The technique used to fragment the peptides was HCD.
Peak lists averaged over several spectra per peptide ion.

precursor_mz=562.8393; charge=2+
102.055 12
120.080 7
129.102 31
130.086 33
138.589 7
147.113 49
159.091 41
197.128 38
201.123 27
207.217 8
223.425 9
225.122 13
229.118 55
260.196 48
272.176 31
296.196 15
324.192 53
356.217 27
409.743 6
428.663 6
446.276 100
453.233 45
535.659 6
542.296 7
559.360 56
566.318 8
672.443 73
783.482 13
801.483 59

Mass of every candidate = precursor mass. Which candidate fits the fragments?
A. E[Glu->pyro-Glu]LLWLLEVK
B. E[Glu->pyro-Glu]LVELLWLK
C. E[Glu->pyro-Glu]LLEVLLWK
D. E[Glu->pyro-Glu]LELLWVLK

Which one? B, E[Glu->pyro-Glu]LVELLWLK. Counting the matched b and y ions gives 2 for A, 10 for B, 5 for C and 3 for D.

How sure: 99%
Ion assignments: 102.055: imm(E); 129.102: y1-18; 130.086: y1-17; 147.113: y1; 159.091: imm(W); 197.128: a2; 201.123: internal VE-28; 225.122: b2; 229.118: internal VE; 260.196: y2; 296.196: a3; 324.192: b3; 356.217: internal ELL; 446.276: y3; 453.233: b4; 542.296: internal ELLW; 559.360: y4; 566.318: b5; 672.443: y5; 783.482: y6-18; 801.483: y6